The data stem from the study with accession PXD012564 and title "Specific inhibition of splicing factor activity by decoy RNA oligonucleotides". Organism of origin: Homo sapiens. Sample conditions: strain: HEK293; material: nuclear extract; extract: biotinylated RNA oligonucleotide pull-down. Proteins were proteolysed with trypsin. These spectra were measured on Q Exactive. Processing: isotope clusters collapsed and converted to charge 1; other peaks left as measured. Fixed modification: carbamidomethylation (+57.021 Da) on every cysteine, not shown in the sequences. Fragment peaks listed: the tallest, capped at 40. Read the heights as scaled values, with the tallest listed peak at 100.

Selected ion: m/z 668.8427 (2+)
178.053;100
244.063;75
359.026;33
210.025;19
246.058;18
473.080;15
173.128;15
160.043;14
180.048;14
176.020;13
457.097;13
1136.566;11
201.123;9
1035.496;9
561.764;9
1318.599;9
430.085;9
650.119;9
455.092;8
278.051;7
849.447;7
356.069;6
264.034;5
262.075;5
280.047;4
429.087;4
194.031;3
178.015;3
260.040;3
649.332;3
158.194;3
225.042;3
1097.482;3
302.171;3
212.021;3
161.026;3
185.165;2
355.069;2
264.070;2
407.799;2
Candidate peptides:
  SLTGESLNGMVTK: 0.90
Error: +0.3 ppm | Source protein: Probable helicase with zinc finger domain (HELZ, P42694) | Protein positions: 118-130
Peak labels:
173.128: a2
201.123: b2
302.171: b3
649.332: y6
849.447: y8
1136.566: y11